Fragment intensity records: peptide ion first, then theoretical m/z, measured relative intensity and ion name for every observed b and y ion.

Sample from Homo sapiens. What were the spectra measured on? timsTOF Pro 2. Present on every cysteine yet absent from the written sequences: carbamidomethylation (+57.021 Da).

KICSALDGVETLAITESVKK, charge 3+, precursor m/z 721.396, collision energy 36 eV
402.22 717 b3
423.21 999 b8²⁺
438.26 271 y8²⁺
461.31 434 y4
472.75 771 b9²⁺
537.27 423 b10²⁺
560.29 413 b5
587.79 130 b11²⁺
590.35 119 y5
609.85 445 y11²⁺
644.33 250 b12²⁺
679.85 119 b13²⁺
691.40 890 y6
788.40 434 b7
804.48 684 y7
837.47 890 y16²⁺
845.42 130 b8
875.52 543 y8
944.49 608 b9
944.49 239 b18²⁺
988.60 109 y9
1089.65 337 y10
1174.58 228 b11
1358.70 271 b13

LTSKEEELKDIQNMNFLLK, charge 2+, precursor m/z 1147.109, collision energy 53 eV
260.20 540 y2
373.28 180 y3
430.27 442 b4
520.35 344 y4
559.31 426 b5
634.39 999 y5
688.35 410 b6
765.43 819 y6
817.39 377 b7
879.48 901 y7
930.48 491 b8
1007.53 180 y8
1058.57 197 b9
1120.62 442 y9
1173.60 786 b10
1235.65 393 y10
1286.68 197 b11
1363.74 720 y11
1414.74 344 b12
1605.87 164 y13

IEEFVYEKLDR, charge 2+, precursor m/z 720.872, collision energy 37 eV
243.13 352 b2
290.15 73 y2
372.18 999 b3
403.23 218 y3
519.24 486 b4
531.32 848 y4
618.31 530 b5
660.37 926 y5
781.38 301 b6
823.43 965 y6
910.42 145 b7
922.50 380 y7
1069.57 67 y8
1151.60 67 b9
1198.61 268 y9
1266.63 246 b10
1327.65 352 y10

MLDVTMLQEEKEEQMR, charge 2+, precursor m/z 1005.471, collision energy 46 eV
360.16 307 b3
560.27 692 b5
820.40 743 y6
949.44 282 y7
1078.48 999 y8
1206.54 743 y9
1319.63 666 y10
1450.67 666 y11
1551.71 307 y12

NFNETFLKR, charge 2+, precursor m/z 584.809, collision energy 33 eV
262.12 992 b2
303.21 380 y2
376.16 176 b3
416.30 549 y3
505.20 77 b4
563.37 823 y4
664.41 682 y5
793.46 844 y6
907.50 999 y7
1054.57 162 y8

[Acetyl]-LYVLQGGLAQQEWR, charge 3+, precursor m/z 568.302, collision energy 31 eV
531.32 999 b4
774.40 830 y13²⁺
930.48 549 y7
957.54 155 b9

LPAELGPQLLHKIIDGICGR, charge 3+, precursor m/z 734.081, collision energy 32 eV
395.70 937 y7²⁺
516.29 587 y9²⁺
562.28 999 y5
584.82 505 y10²⁺
641.36 834 y11²⁺
697.90 628 y12²⁺
806.44 474 b8
919.52 814 b9
1032.61 113 b10
1168.63 113 y10
1169.67 505 b11
1281.71 113 y11
1297.76 288 b12
1394.79 227 y12

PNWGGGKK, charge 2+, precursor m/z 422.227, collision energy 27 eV
275.21 641 y2
389.25 999 y4
446.27 679 y5
569.25 284 b6
632.35 789 y6
697.34 666 b7
746.39 493 y7

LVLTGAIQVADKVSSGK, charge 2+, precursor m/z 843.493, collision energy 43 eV
291.17 203 y3
326.24 169 b3
378.20 406 y4
427.29 440 b4
477.27 914 y5
484.31 440 b5
555.35 762 b6
605.36 474 y6
668.43 847 b7
720.39 694 y7
791.43 999 y8
796.49 542 b8
890.49 880 y9
895.56 339 b9
1018.55 525 y10
1081.63 356 b11
1131.64 169 y11
1202.67 982 y12
1259.70 796 y13
1308.79 728 b13
1360.74 457 y14
1473.83 186 y15

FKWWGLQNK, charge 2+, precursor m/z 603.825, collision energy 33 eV
389.21 567 y3
462.25 999 b3
502.30 731 y4
559.32 865 y5
745.40 313 y6
818.43 447 b6
931.48 745 y7